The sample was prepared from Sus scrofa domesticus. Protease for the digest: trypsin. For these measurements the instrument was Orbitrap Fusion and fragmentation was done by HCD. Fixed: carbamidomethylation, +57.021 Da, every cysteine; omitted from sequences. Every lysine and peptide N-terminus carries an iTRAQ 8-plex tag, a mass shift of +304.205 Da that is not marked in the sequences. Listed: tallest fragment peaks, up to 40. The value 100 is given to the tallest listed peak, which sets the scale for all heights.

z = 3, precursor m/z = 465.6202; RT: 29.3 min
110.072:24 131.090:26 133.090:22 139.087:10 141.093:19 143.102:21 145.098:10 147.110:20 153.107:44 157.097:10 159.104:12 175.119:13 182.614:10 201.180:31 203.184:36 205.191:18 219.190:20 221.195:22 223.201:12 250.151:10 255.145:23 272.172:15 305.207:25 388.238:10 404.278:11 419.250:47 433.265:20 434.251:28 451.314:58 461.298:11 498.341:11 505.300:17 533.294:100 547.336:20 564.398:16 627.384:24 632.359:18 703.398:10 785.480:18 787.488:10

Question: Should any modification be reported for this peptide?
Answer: Negative.

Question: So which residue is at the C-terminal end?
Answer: That is lysine (K).

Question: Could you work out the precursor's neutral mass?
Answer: The value is 1393.839 Da, the product of (m/z − 1.00728) and 3.

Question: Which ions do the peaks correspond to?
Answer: y1+ +K 451.314; y2+ +L 564.398; b1+ +N 419.250; b2+ +N 533.294; b3+ +V 632.359; b4+ +A 703.398; a2+ 505.300; intact tag 305.207

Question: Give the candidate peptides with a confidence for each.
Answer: NNVAQLK
Confidence in the match: 0.99

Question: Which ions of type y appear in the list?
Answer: y1 and y2.

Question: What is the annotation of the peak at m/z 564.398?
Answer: Identity of m/z 564.398: y2+ - the last 2 residues (LK), charge 1+.

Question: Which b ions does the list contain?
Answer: b1, b2, b3 and b4.